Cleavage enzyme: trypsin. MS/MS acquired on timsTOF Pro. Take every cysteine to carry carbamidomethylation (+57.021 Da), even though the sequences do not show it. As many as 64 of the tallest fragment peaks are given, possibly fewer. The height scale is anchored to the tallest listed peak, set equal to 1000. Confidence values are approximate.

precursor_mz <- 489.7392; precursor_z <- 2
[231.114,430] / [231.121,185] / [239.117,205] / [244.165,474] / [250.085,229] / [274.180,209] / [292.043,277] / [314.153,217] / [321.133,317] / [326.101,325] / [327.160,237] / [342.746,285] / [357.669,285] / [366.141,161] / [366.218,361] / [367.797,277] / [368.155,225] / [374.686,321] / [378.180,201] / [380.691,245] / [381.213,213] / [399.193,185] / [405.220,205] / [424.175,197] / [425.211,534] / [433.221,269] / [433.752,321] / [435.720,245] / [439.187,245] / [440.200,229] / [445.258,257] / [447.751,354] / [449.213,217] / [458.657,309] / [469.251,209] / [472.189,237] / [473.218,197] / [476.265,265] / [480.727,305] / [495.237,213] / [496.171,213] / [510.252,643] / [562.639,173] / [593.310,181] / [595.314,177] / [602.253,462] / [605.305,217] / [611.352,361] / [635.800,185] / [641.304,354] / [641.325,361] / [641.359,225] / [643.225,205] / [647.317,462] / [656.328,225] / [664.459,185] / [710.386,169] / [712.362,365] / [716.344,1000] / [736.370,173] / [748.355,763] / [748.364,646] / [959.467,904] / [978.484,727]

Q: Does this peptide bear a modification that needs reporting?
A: Negative.

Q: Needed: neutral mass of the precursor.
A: Result 977.464 Da; calc: (m/z − 1.00728) × 2.

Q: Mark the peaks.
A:
381.21 y3+
510.25 y4+
647.32 y5+
748.36 y6+
374.69 y6++
231.11 b2+
314.15 b3-H2O+
480.73 parent-H2O++

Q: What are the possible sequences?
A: MVTHEAYK
Assignment confidence: high

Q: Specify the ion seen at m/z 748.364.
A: m/z 748.364, ion y6+, the last 6 residues (THEAYK), charge 1+.